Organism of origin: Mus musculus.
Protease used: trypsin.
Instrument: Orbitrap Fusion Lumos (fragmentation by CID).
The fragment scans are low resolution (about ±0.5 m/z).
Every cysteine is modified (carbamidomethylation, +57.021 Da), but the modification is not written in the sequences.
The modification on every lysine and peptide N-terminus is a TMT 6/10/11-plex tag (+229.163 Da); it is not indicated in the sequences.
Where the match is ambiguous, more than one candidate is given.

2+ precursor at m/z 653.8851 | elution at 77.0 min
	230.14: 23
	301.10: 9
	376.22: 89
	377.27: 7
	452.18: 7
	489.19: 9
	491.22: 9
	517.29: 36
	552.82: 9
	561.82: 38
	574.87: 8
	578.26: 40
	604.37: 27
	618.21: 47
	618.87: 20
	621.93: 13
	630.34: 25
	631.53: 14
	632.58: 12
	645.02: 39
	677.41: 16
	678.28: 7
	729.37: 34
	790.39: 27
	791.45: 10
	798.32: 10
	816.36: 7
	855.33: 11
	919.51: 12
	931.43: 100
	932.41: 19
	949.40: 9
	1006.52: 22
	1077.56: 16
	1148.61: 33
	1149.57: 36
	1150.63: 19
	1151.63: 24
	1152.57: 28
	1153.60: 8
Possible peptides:
* ASELVSDK (confidence 99%)
Calculated mass: 1305.7546 Da
Matched intensity: 57%
Organism: Mus musculus
Order not fixed by the main ion series: none
Annotated peaks:
	230.14: 23 [n/a]
	301.10: 9 [b_1]
	376.22: 89 [y_1]
	377.27: 7 [y_1 isotope]
	452.18: 7 [n/a]
	489.19: 9 [a_3]
	491.22: 9 [y_2]
	517.29: 36 [b_3]
	552.82: 9 [n/a]
	561.82: 38 [n/a]
	574.87: 8 [n/a]
	578.26: 40 [y_3]
	604.37: 27 [n/a]
	618.21: 47 [n/a]
	618.87: 20 [n/a]
	621.93: 13 [n/a]
	630.34: 25 [b_4]
	631.53: 14 [n/a]
	632.58: 12 [n/a]
	645.02: 39 [parent-18^2]
	677.41: 16 [y_4]
	678.28: 7 [y_4 isotope]
	729.37: 34 [b_5]
	790.39: 27 [y_5]
	791.45: 10 [y_5 isotope]
	798.32: 10 [b_6-18]
	816.36: 7 [b_6]
	855.33: 11 [n/a]
	919.51: 12 [y_6]
	931.43: 100 [b_7]
	932.41: 19 [b_7 isotope]
	949.40: 9 [n/a]
	1006.52: 22 [y_7]
	1077.56: 16 [n/a]
	1148.61: 33 [n/a]
	1149.57: 36 [n/a]
	1150.63: 19 [n/a]
	1151.63: 24 [n/a]
	1152.57: 28 [n/a]
	1153.60: 8 [n/a]